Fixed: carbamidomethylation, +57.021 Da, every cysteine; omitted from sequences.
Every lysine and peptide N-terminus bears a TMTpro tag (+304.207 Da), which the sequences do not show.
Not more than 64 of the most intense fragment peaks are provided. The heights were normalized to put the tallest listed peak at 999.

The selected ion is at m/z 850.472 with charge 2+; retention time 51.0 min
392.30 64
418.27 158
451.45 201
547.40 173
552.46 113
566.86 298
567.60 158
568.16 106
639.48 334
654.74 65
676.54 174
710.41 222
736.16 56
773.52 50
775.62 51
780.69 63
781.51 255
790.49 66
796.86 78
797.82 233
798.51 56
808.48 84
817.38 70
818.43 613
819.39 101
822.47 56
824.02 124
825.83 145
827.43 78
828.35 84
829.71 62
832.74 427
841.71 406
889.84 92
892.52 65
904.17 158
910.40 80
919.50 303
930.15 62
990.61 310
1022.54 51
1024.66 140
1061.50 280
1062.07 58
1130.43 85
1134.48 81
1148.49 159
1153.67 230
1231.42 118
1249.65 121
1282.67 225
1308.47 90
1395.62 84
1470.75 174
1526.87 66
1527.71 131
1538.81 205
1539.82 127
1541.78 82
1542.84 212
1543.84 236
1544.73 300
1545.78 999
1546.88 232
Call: LEENEAASTK - firm, 99%
Mods: only the fixed ones | Formula: C60[13C]14H124N14[15N]4O26 | Calculated monoisotopic mass: 1698.9285 Da | Bond coverage: 9 of 9 | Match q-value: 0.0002 | Species: Mus musculus | Measured neutral mass: 1698.929 Da
Assignments: {"precursor-18^2+": 841.71, "y3": 639.48, "b6": 990.61, "b5": 919.50, "b7": 1061.50, "y5": 781.51, "y8": 1153.67, "y9": 1282.67, "y4": 710.41, "y1": 451.45, "b3": 676.54, "b2": 547.40, "b8": 1148.49, "b1": 418.27, "y7": 1024.66, "b9": 1249.65, "y2": 552.46, "b4": 790.49, "y6-18": 892.52, "b4-17": 773.52}

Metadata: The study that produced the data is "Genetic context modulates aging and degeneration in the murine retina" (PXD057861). Sample: Mus musculus. Conditions of this sample: material: retina; mixed conditions: nine mouse strains at 4, 12 and 18 months, both sexes, plus pooled carrier channel. Proteolysis: trypsin. The peptide ions were fragmented by CID; the mass spectrometer was Orbitrap Eclipse. Fragment tolerance: 0.5 m/z.